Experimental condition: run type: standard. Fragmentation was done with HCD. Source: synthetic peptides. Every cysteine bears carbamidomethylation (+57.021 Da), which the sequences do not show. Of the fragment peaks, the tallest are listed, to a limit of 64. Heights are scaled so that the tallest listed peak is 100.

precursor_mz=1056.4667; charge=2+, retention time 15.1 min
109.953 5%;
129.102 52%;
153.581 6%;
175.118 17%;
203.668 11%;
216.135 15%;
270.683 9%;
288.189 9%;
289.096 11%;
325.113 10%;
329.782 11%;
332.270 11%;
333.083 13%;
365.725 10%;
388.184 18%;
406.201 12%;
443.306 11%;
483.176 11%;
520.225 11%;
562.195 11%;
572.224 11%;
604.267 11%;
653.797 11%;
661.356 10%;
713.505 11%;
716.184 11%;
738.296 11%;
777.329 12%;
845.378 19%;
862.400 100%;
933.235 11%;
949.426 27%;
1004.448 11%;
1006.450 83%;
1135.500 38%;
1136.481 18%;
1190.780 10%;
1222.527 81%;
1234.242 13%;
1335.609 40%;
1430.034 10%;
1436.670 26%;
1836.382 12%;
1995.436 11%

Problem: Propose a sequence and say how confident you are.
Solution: SKGDCQTLSEGSPGSSQSGSR, probability 0.99

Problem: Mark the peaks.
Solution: 175.118 = y_1, 216.135 = b_2, 289.096 = int(CQ), 388.184 = b_4, 406.201 = y_4, 604.267 = y_6-NH3, 777.329 = b_7, 845.378 = y_9-NH3, 862.400 = y_9, 949.426 = y_10, 1004.448 = y_20-NH3++, 1006.450 = y_11, 1135.500 = y_12, 1222.527 = y_13, 1335.609 = y_14, 1436.670 = y_15

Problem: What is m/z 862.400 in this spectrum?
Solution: The m/z 862.400 peak is y_9, meaning the last 9 residues (PGSSQSGSR), charge 1+.

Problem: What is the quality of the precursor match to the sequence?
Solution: The calculated value is m/z 1056.4665, and the resulting error is +0.1 ppm.

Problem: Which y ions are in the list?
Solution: y1, y4, y9, y10, y11, y12, y13, y14 and y15.

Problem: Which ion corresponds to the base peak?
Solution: m/z 862.400: y_9, the last 9 residues (PGSSQSGSR), charge 1+.